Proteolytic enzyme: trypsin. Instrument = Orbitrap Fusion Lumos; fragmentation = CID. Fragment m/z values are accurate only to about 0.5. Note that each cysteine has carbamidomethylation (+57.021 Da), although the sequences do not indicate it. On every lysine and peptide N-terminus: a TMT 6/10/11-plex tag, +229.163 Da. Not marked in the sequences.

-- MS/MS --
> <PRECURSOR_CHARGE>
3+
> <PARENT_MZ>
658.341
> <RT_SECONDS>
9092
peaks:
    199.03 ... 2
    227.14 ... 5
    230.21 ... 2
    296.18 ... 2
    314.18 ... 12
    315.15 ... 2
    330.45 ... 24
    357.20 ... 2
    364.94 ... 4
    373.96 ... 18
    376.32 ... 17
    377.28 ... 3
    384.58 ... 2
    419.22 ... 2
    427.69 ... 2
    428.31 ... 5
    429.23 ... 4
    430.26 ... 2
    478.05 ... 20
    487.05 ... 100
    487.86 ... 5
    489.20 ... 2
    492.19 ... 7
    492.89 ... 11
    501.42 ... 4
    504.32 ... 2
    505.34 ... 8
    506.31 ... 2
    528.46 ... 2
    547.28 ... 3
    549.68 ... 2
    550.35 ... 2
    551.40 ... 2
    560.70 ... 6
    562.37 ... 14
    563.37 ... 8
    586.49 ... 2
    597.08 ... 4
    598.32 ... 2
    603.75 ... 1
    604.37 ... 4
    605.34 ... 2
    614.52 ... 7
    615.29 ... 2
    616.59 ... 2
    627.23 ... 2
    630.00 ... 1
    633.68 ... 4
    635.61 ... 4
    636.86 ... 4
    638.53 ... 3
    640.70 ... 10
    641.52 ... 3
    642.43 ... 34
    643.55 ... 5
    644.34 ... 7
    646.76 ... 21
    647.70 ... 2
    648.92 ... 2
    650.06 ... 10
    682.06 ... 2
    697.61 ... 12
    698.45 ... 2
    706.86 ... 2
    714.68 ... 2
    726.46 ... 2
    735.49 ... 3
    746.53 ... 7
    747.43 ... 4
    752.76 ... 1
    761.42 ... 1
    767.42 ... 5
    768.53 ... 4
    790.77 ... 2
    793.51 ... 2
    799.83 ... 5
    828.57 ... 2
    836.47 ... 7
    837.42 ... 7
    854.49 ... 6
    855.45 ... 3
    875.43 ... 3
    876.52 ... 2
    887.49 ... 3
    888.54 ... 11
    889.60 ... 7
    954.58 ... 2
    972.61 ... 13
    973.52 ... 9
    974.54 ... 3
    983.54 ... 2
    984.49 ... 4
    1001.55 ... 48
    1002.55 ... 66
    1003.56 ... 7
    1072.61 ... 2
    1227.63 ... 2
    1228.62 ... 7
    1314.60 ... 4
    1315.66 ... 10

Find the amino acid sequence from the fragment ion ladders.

The precursor at m/z 658.341, charge 3+, has a neutral mass of 1972.001 Da.

y series, read from the C-terminus, beginning at water plus a proton (19.018):
y1 376.32: +357.30 = K(+229.16)
y2 505.34: +129.02 = E
y3 562.37: +57.03 = G
y5 746.53: +184.16 = a gap consistent with A + L/I, or P + S
y6 875.43: +128.90 = E
y7 972.61: +97.18 = P
Spacing between the final y ion and MH+: 1000.40 = an unassigned stretch

b series from the N-terminal end, starting value H+ (1.007):
b(n) 638.53: +637.52 = an unassigned stretch
b(n) 767.42: +128.89 = E
b(n) 854.49: +87.07 = S
b(n) 1001.55: +147.06 = F
b(n) 1227.63: +226.08 = a gap consistent with E + P, or L/I + L/I
b(n) 1314.60: +86.97 = S

Given the precursor mass, the b ion at 1314.60 and the y ion at 562.37 break bonds that are 97.05 apart: P

So far the sequence reads [637.52 Da]ESFPESPGEK, with masses in place of the unread parts.

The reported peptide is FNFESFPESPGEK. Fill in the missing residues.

637.52 Da is (+229.16)-FNF, whose residues add up to 637.343.
Its calculated mass is 1971.998 Da, and the precursor gives 1972.001.

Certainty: 99%
Explained peaks: 330.45 (y4 2+), 373.96 (y5 2+), 376.32 (y1), 478.05 (y7-H2O 2+), 487.05 (y7 2+), 501.42 (b6 2+), 505.34 (y2), 506.31 (y2 13C), 562.37 (y3), 614.52 (b8 2+), 638.53 (b3), 642.43 (y4-NH3), 643.55 (y4-NH3 13C), 697.61 (b10-H2O 2+), 746.53 (y5), 747.43 (y5 13C), 767.42 (b4), 836.47 (b5-H2O), 837.42 (b5-NH3), 854.49 (b5), 855.45 (b5 13C), 875.43 (y6), 972.61 (y7), 973.52 (y7 13C), 984.49 (b6-NH3), 1001.55 (b6), 1227.63 (b8), 1314.60 (b9)